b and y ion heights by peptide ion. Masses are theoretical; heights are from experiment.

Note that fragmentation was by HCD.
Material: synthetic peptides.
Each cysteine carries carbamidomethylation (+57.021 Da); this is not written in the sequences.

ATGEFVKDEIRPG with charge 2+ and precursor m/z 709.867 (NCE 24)
-----
(623.825 : 100) y11++
(814.442 : 47) y7+
(686.347 : 37) y6+
(442.277 : 28) y4+
(913.510 : 22) y8+
(674.349 : 19) y12++
(530.793 : 19) y9++
(571.320 : 17) y5+
(173.092 : 16) y2+
(605.293 : 14) b6+
(977.457 : 13) b9+
(1060.579 : 12) y9+
(329.193 : 12) y3+
(359.156 : 12) b4+
(506.225 : 12) b5+
(848.415 : 9) b8+
(1246.643 : 7) y11+
(595.314 : 7) y10++
(733.388 : 4) b7+
(1090.542 : 4) b10+
(672.351 : 3) b12++
(407.725 : 3) y7++
(457.259 : 3) y8++
(230.114 : 2) b3+
-----

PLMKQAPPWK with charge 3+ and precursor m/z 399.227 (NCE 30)
-----
(527.298 : 100) y4+
(430.245 : 52) y3+
(211.144 : 39) b2+
(264.152 : 29) y4++
(598.335 : 23) y5+
(598.338 : 23) b5+
(333.192 : 19) y2+
(147.113 : 18) y1+
(342.185 : 11) b3+
(854.488 : 10) y7+
(335.191 : 10) b6++
(427.748 : 10) y7++
(726.393 : 9) y6+
(669.375 : 8) b6+
(383.718 : 8) b7++
(470.280 : 7) b4+
(493.268 : 7) y8++
(549.810 : 6) y9++
(299.671 : 4) y5++
(299.673 : 4) b5++
(432.244 : 3) b8++
(766.428 : 2) b7+
-----

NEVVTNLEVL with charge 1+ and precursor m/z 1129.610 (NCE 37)
-----
(244.093 : 100) b2+
(343.161 : 94) b3+
(442.230 : 9) b4+
(770.404 : 4) b7+
(543.277 : 4) b5+
(657.320 : 2) b6+
(132.102 : 1) y1+
(231.170 : 1) y2+
-----

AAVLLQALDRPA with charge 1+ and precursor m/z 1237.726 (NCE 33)
-----
(343.209 : 100) y3+
(1051.626 : 43) b10+
(1166.689 : 24) y11+
(355.234 : 20) b4+
(667.414 : 19) b7+
(242.150 : 11) b3+
(468.318 : 11) b5+
(596.377 : 9) b6+
(642.357 : 9) y6+
(187.108 : 6) y2+
(883.500 : 4) y8+
-----

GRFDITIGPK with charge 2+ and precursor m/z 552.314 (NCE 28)
-----
(860.462 : 100) b8+
(301.187 : 97) y3+
(244.166 : 66) y2+
(803.441 : 61) b7+
(476.225 : 40) b4+
(690.357 : 37) b6+
(890.498 : 28) y8+
(628.403 : 25) y6+
(414.271 : 19) y4+
(515.319 : 17) y5+
(147.113 : 17) y1+
(589.309 : 13) b5+
(743.430 : 11) y7+
(214.130 : 9) b2+
(523.803 : 5) y9++
(430.735 : 2) b8++
(445.753 : 2) y8++
(345.682 : 2) b6++
-----

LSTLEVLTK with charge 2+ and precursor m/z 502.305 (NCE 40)
-----
(147.113 : 100) y1+
(361.245 : 95) y3+
(248.160 : 90) y2+
(201.123 : 83) b2+
(589.356 : 80) y5+
(460.313 : 64) y4+
(702.440 : 55) y6+
(890.519 : 51) y8+
(803.487 : 44) y7+
(415.255 : 14) b4+
(302.171 : 8) b3+
-----

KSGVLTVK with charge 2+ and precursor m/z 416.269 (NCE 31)
-----
(703.435 : 100) y7+
(147.113 : 72) y1+
(616.403 : 31) y6+
(347.229 : 28) y3+
(246.181 : 22) y2+
(685.424 : 20) b7+
(460.313 : 15) y4+
(586.356 : 13) b6+
(216.134 : 6) b2+
(485.308 : 5) b5+
(372.224 : 4) b4+
-----

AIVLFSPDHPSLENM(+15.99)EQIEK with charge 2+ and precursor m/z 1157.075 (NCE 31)
-----
(284.197 : 100) b3+
(185.128 : 37) b2+
(397.281 : 35) b4+
(1333.630 : 30) y11+
(980.520 : 23) b9+
(276.155 : 20) y2+
(841.888 : 19) y14++
(389.239 : 17) y3+
(631.381 : 16) b6+
(885.404 : 16) y15++
(1149.546 : 15) y9+
(544.349 : 14) b5+
(1406.731 : 13) b13+
(1015.480 : 11) y17++
(147.113 : 11) y1+
(907.419 : 10) y7+
(958.938 : 9) y16++
(962.959 : 6) b17++
(517.298 : 5) y4+
(1470.689 : 5) y12+
(1682.769 : 4) y14+
(703.869 : 4) b13++
(646.341 : 3) y5+
-----

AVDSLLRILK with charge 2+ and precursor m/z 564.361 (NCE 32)
-----
(957.609 : 100) y8+
(642.466 : 53) y5+
(171.113 : 50) b2+
(842.582 : 48) y7+
(147.113 : 46) y1+
(421.795 : 45) y7++
(479.308 : 23) y8++
(981.609 : 22) b9+
(286.140 : 18) b3+
(868.525 : 16) b8+
(528.842 : 15) y9++
(529.382 : 14) y4+
(260.197 : 13) y2+
(373.172 : 11) b4+
(378.224 : 7) b7++
(373.281 : 4) y3+
(1056.678 : 3) y9+
(434.766 : 3) b8++
(486.256 : 2) b5+
-----

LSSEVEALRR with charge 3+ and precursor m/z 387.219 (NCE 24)
-----
(523.783 : 100) y9++
(480.267 : 58) y8++
(201.123 : 7) b2+
(372.230 : 6) y6++
(436.751 : 5) y7++
(175.119 : 3) y1+
(258.174 : 2) y4++
(322.696 : 1) y5++
(644.384 : 1) y5+
(515.341 : 1) y4+
-----